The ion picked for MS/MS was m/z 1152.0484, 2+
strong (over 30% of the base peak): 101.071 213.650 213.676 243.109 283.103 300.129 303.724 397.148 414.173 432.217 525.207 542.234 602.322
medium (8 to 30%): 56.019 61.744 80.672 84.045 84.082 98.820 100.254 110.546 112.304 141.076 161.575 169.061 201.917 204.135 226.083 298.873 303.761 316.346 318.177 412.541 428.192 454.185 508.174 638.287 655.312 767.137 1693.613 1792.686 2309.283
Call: NGQNQIDAATDTNGVTTGLNNGK
Match probability: 90%
Molecular formula: C91H151N31O39
Matched intensity: 45%
Cleavages seen: 8 of 22
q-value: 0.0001
Protein match: Exopolysaccharide export protein/domain GumC/Wzc1 (GumC) (R53137_KAKDMLNK_00104, A0ABN9YNG7)
Position in protein: 4896-4918
Organism: Fructobacillus tropaeoli
Annotation:
- 204.135: y2
- 318.177: y3
- 432.217: y4
- 602.322: y6
- 300.129: b3
- 414.173: b4
- 542.234: b5
- 655.312: b6
- 283.103: b3-NH3
- 397.148: b4-NH3
- 525.207: b5-NH3
- 638.287: b6-NH3
- 84.045: imm Q-NH3
- 84.082: imm K-NH3
- 101.071: imm Q

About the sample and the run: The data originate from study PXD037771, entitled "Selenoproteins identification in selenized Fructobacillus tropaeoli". Biological source: Fructobacillus tropaeoli. The sample: strain: CRL 2034; material: cell-free extract; medium: MRSf; time: 24 h growth; extract: size-exclusion chromatography selenium peak fraction, trypsin digest. The sample was digested using trypsin. Fragmentation: HCD; instrument: Q Exactive HF.